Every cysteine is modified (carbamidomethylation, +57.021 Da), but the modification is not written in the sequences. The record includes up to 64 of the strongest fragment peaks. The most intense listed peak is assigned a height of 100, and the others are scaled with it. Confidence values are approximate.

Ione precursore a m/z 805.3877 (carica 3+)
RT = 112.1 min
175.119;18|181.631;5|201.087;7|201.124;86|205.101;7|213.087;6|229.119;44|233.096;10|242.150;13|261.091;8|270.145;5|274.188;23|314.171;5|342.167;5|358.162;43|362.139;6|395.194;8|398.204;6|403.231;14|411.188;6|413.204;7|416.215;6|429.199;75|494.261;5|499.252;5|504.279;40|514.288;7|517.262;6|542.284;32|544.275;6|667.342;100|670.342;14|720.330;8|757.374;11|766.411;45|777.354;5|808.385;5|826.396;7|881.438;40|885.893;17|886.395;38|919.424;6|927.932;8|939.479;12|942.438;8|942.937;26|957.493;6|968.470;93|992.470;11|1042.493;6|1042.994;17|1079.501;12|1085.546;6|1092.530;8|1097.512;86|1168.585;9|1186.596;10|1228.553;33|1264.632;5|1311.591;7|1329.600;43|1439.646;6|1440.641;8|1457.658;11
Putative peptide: DIEALQSSLQTMESDVYTEVR
Estimated confidence: 99%
Mods: none; Order not shown by the fragments: D1-I2, S8-L9
Annotation:
175.119;18 = y(1)|181.631;5 = ?|201.087;7 = EA internal|201.124;86 = a(2)|205.101;7 = TM-CO internal|213.087;6 = ?|229.119;44 = b(2)|233.096;10 = TM internal|242.150;13 = LQ internal|261.091;8 = ME internal|270.145;5 = ?|274.188;23 = y(2)|314.171;5 = IEA internal|342.167;5 = ?|358.162;43 = b(3)|362.139;6 = TME internal|395.194;8 = ?|398.204;6 = ?|403.231;14 = y(3)|411.188;6 = b(4)-H2O|413.204;7 = ?|416.215;6 = LQSS internal|429.199;75 = b(4)|494.261;5 = ?|499.252;5 = ?|504.279;40 = y(4)|514.288;7 = a(5)|517.262;6 = ?|542.284;32 = b(5)|544.275;6 = ?|667.342;100 = y(5)|670.342;14 = b(6)|720.330;8 = y(12)-H2O 2+|757.374;11 = b(7)|766.411;45 = y(6)|777.354;5 = ?|808.385;5 = ?|826.396;7 = b(8)-H2O|881.438;40 = y(7)|885.893;17 = ?|886.395;38 = ?|919.424;6 = ?|927.932;8 = y(16)-H2O 2+|939.479;12 = b(9)-H2O|942.438;8 = ?|942.937;26 = ?|957.493;6 = b(9)|968.470;93 = y(8)|992.470;11 = ?|1042.493;6 = ?|1042.994;17 = ?|1079.501;12 = y(9)-H2O|1085.546;6 = b(10)|1092.530;8 = ?|1097.512;86 = y(9)|1168.585;9 = b(11)-H2O|1186.596;10 = b(11)|1228.553;33 = y(10)|1264.632;5 = ?|1311.591;7 = y(11)-H2O|1329.600;43 = y(11)|1439.646;6 = y(12)-H2O|1440.641;8 = y(12)-NH3|1457.658;11 = y(12)

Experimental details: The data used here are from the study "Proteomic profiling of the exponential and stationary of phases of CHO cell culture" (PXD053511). The sample comes from Cricetulus griseus. The proteins had been digested by trypsin. Spectra were acquired by HCD fragmentation; the instrument was Orbitrap Eclipse.